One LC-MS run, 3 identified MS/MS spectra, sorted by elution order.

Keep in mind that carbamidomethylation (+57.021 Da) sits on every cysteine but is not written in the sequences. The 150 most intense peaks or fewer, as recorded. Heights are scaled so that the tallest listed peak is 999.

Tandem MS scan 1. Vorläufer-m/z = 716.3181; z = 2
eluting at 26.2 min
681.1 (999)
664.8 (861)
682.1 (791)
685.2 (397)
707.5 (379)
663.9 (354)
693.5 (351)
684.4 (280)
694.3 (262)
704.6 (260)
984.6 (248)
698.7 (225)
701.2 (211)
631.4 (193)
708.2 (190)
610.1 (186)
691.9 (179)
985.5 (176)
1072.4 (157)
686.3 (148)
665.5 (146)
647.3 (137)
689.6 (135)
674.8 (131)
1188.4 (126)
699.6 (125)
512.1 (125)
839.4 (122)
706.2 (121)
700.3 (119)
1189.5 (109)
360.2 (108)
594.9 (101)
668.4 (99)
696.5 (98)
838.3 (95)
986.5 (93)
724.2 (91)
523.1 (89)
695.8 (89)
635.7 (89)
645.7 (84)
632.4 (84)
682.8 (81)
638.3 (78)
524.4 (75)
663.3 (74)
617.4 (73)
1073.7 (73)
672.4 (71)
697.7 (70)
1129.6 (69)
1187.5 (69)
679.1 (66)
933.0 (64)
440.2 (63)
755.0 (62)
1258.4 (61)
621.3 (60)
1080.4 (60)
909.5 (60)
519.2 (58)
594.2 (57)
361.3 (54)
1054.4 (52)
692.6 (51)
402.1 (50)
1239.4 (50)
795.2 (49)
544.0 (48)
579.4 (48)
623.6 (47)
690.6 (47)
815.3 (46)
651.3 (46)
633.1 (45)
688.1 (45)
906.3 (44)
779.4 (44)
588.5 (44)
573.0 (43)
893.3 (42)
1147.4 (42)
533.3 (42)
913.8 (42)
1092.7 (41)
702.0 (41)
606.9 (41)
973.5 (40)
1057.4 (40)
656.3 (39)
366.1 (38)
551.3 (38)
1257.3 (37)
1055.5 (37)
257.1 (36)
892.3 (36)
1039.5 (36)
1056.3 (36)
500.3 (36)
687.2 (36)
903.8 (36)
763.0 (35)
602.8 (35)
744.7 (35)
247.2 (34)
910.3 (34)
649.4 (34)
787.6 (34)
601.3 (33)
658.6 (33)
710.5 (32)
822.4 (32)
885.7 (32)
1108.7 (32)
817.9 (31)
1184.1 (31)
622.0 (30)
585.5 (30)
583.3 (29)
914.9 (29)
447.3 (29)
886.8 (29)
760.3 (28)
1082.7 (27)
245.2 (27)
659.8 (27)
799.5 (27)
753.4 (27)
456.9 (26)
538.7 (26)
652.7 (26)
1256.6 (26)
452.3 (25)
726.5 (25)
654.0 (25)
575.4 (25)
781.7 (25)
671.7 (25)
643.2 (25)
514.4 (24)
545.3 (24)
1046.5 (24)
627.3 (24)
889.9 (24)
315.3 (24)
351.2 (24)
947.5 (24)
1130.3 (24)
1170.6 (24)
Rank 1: MIDSFNNSYGQR (good, 90%)
Chemical formula: C60H90N18O21S
Calculated monoisotopic mass: 1430.6249 Da
Intensity explained: 11%
Cleavages seen: 5 of 11
Matched peaks: parent-H2O^2 = 707.5 | b6 = 708.2 | y5 = 610.1 | y9 or b9 = 1072.4 | y3 or b3 = 360.2 | y7 = 838.3 | y6 = 724.2 | y4 = 523.1 | y10 = 1187.5 | b5 = 594.2 | b8-NH3 = 892.3 | b7 = 822.4

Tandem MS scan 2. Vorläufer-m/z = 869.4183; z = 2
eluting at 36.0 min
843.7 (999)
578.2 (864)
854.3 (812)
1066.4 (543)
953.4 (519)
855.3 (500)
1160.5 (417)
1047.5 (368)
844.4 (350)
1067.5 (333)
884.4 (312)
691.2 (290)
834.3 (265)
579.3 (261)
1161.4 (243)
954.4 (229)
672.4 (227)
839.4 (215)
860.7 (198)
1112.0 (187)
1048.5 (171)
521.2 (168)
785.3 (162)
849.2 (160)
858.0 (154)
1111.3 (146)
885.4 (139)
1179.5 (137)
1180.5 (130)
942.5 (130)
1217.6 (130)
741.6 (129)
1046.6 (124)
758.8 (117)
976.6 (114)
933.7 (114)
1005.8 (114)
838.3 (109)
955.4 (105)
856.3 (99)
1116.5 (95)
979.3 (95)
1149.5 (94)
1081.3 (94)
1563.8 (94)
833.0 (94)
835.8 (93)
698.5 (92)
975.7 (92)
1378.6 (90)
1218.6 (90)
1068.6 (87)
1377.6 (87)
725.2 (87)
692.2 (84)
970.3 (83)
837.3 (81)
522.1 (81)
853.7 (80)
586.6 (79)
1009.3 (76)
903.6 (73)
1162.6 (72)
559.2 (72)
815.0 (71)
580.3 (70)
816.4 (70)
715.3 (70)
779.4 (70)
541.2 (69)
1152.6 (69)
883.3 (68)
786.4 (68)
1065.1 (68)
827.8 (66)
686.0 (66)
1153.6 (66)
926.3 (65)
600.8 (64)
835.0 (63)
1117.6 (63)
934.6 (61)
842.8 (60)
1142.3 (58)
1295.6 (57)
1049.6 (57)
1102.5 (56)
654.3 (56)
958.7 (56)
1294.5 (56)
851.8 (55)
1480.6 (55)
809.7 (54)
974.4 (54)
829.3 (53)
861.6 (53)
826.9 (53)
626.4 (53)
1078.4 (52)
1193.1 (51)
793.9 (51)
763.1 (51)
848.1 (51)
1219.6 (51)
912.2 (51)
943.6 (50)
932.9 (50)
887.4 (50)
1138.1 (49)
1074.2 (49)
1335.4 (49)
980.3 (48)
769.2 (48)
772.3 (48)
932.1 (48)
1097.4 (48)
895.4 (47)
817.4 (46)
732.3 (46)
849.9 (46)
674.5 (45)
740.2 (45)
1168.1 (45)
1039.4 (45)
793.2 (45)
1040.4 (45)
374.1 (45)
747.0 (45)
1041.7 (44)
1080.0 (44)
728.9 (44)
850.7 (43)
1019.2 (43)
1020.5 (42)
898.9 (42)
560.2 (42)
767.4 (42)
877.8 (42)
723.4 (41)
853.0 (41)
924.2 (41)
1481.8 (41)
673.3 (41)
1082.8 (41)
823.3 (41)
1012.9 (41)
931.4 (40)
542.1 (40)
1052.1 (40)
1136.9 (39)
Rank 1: WADADIIVYIGCGER (firm, 98%)
Chemical formula: C77H116N20O24S
Calculated monoisotopic mass: 1736.8192 Da
Intensity explained: 45%
Cleavages seen: 11 of 14
Matched peaks: y5 = 578.2 | y7 = 854.3 | y9 = 1066.4 | y8 = 953.4 | y7+i = 855.3 | b10 = 1160.5 | b9 = 1047.5 | y9+i = 1067.5 | b8 = 884.4 | y6 = 691.2 | y5+i = 579.3 | b10+i = 1161.4 | y8+i = 954.4 | b6 = 672.4 | parent-H2O^2 = 860.7 | y4 = 521.2 | b7 = 785.3 | b8+i = 885.4 | y10 = 1179.5 | b11 = 1217.6 | b14 = 1563.8 | b12+i = 1378.6 | b11+i = 1218.6 | b12 = 1377.6 | y6+i = 692.2 | y7-NH3 = 837.3 | b5 = 559.2 | b5-H2O = 541.2 | b7+i = 786.4 | b6-H2O = 654.3 | y11 = 1294.5 | y13 = 1480.6

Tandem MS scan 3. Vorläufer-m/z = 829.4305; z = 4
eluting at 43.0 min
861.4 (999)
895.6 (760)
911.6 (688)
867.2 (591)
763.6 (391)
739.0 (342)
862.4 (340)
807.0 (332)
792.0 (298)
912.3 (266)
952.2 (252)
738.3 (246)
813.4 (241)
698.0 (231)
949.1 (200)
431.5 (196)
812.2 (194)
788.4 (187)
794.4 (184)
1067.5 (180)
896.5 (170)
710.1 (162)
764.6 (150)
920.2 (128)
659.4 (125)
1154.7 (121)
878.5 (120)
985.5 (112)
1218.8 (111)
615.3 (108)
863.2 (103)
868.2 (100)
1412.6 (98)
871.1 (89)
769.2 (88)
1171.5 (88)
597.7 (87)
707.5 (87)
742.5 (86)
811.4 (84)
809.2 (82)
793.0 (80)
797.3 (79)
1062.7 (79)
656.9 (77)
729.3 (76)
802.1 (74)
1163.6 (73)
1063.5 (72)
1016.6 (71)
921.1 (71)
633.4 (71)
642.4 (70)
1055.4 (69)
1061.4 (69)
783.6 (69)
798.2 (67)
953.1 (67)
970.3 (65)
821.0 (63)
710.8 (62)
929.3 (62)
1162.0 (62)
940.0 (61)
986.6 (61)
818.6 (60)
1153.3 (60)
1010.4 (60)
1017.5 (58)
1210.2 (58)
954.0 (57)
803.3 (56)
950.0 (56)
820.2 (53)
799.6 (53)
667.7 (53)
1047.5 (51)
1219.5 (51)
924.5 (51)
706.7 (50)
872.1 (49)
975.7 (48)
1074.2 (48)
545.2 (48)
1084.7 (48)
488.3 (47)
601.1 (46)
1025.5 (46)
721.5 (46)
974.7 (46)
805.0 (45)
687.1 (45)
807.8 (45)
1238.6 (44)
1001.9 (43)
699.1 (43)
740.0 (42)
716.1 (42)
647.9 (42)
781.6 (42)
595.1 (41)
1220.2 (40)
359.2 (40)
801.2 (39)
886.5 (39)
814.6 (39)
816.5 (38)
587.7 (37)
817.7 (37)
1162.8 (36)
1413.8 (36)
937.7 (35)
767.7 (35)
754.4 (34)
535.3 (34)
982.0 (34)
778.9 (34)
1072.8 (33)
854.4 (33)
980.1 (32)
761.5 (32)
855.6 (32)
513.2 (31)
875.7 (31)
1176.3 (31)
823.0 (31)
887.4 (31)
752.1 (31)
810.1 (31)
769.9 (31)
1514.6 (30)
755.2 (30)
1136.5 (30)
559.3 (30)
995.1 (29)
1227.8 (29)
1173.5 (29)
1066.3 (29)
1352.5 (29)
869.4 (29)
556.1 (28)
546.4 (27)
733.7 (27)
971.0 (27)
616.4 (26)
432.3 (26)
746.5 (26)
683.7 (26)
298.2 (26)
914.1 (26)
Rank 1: VSESAANPDVVITEIGGTVGDIESLPYLEAIR (firm, 99%)
Chemical formula: C145H236N36O52
Calculated monoisotopic mass: 3313.6929 Da
Intensity explained: 43%
Cleavages seen: 11 of 31
Matched peaks: y7 = 861.4 | y17^2 = 895.6 | b19-H2O^2 = 911.6 | y16^2 = 867.2 | b15^2 = 763.6 | y7+i = 862.4 | b16^2 = 792.0 | y18^2 = 952.2 | b8-H2O or y13^2 = 738.3 | b20^2 = 949.1 | y7^2 = 431.5 | y20^2 = 1067.5 | y12^2 = 710.1 | b7 = 659.4 | a12 = 1154.7 | b25-H2O^2 = 1218.8 | b14 or y27-H2O^2 = 1412.6 | b18^2 = 871.1 | b24^2 = 1171.5 | b17-H2O^2 = 811.4 | b6 = 545.2 | y4 = 488.3 | y8 = 974.7

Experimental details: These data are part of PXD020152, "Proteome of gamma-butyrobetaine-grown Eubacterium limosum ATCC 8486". The sample comes from Eubacterium limosum. Proteome of Eubacterium limosum grown on gamma-butyrobetaine to identify enzymes for its demethylation. Four biological replicate cultures were analyzed; comparison to lactate-grown cells comes from earlier datasets. Cells lysed (RIPA, urea/thiourea), TCA precipitated, reduced, alkylated, trypsin digested; online 2D LC (high-pH C18 in 8 fractions, then low-pH C18) on Orbitrap Fusion, data-dependent MS/MS. Conditions of this sample: strain: ATCC 8486; genome: CP019962.1; material: cells; treatment: gamma-butyrobetaine as growth substrate; dose: 50 mM; medium: defined anaerobic low salt medium. Cleavage enzyme: trypsin. The instrument in this experiment was Orbitrap Fusion. Fragment m/z values are accurate only to about 0.5.